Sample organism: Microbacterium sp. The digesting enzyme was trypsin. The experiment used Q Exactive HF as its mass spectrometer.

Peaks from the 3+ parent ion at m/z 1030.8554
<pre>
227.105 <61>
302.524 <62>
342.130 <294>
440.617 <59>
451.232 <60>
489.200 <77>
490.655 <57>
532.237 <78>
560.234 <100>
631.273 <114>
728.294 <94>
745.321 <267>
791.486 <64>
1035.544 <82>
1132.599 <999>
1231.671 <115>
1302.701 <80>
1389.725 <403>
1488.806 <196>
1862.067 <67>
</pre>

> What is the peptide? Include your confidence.
PEDFAANPVGSGPYSLVSAVPEDKLVFER (0.99)

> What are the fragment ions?
y9 (1132.60), y12 (1389.73), b3 (342.13), b7 (745.32), y13 (1488.81), y10 (1231.67), b6 (631.27), b5 (560.23), b7-NH3 (728.29), y8 (1035.54), y11 (1302.70), a5 (532.24), b4 (489.20), y6 (791.49), b2 (227.11), y3 (451.23)

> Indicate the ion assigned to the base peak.
Assignment for m/z 1132.599: y9, i.e. the last 9 residues (PEDKLVFER), charge 1+.

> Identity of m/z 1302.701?
Identity of m/z 1302.701: y11 - the last 11 residues (AVPEDKLVFER), charge 1+.

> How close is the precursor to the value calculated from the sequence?
The m/z calculates to 1030.8521, so the error is +3.2 ppm.

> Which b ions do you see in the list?
b2, b3, b4, b5, b6 and b7.